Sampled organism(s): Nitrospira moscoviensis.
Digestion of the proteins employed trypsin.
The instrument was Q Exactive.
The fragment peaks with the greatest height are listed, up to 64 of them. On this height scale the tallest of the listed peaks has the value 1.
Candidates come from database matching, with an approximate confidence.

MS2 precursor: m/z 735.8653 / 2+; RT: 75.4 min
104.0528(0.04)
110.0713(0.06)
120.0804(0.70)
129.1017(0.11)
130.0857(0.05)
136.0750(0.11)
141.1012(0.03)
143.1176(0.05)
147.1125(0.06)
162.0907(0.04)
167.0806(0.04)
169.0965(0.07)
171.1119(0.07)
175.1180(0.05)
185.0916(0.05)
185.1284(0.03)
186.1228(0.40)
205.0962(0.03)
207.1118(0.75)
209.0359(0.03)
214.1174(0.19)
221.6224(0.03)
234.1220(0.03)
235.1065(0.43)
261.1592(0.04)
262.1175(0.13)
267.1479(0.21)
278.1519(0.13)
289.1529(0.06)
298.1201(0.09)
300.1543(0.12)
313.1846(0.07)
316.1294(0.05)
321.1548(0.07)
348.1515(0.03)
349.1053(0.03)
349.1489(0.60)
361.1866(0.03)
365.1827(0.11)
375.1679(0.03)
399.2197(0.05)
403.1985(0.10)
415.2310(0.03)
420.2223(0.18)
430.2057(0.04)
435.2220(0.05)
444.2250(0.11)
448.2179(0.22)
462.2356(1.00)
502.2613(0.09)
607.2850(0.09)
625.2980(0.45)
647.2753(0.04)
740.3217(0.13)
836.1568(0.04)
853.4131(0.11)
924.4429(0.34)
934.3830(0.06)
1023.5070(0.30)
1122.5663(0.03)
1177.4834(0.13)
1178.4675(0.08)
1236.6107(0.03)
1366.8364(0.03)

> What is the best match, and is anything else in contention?
SFNVVALDYPSMK
How sure: 99%

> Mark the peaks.
immonium M 104.05; immonium F 120.08; y1-H2O 129.10; y1-NH3 130.09; immonium Y 136.08; internal VA-CO 143.12; y1 147.11; internal PS-H2O 167.08; internal VA 171.11; internal PS 185.09; internal AL 185.13; internal NV-CO 186.12; a2 207.11; internal NV 214.12; internal FN-CO 234.12; b2 235.11; internal FN 262.12; y2 278.15; internal PSM-H2O 298.12; internal ALD 300.15; internal NVV 313.18; internal PSM 316.13; a3 321.15; y3-NH3 348.15; b3 349.15; internal FNV 361.19; y3 365.18; internal VALD 399.22; a4 420.22; b4-H2O 430.21; y4-H2O 444.23; b4 448.22; y4 462.24; y5-H2O 607.29; y5 625.30; y6 740.32; y7 853.41; y8 924.44; y9 1023.51; y10 1122.57; y11 1236.61

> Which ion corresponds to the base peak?
For m/z 462.2356, the assignment is y4: the last 4 residues (PSMK), charge 1+.

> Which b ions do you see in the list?
b2, b3 and b4.

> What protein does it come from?
Plastocyanin-like domain-containing protein (NITMOv2_3660, A0A0K2GHG0), residues 1229 to 1241.

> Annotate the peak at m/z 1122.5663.
Peak at m/z 1122.5663, assigned y10: the last 10 residues (VVALDYPSMK), charge 1+.